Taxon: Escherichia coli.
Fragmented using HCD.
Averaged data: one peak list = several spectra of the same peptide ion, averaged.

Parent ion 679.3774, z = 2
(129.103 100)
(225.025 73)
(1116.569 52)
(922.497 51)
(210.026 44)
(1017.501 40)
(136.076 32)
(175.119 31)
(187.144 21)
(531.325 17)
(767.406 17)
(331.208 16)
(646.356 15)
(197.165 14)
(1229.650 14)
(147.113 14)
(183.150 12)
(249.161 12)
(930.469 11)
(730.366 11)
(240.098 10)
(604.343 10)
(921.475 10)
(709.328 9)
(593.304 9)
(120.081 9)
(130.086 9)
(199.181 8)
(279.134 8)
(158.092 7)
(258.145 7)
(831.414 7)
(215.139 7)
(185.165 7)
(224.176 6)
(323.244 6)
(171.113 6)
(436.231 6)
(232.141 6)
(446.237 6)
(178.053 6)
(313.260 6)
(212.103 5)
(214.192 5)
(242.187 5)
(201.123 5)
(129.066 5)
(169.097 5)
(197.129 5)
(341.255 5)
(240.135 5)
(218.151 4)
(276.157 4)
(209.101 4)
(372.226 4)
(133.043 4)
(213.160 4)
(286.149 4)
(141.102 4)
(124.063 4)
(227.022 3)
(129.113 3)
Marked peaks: 175.119: y(1)+ +R | 604.343: y(5)+ | 767.406: y(6)+ +Y | 930.469: y(7)+ +Y | 1017.501: y(8)+ +S | 1116.569: y(9)+ +V | 1229.650: y(10)+ +I | 242.187: b(2)+ +KI | 341.255: b(3)+ +V | 158.092: y(1)-NH3+ | 286.149: y(2)-NH3+ | 224.176: b(2)-H2O+ | 323.244: b(3)-H2O+ | 214.192: a(2)+ | 313.260: a(3)+ | 129.113: immonium R | 136.076: immonium Y
Match: KIVSYYSTIQR
Confidence: 0.99
Other contenders: n/a
Modified residues: none | Formula: C62H100N16O18 | Theoretical neutral mass: 1356.7402 Da | Share of listed intensity explained: 30% | Residues whose order the peaks leave open: S7-Q10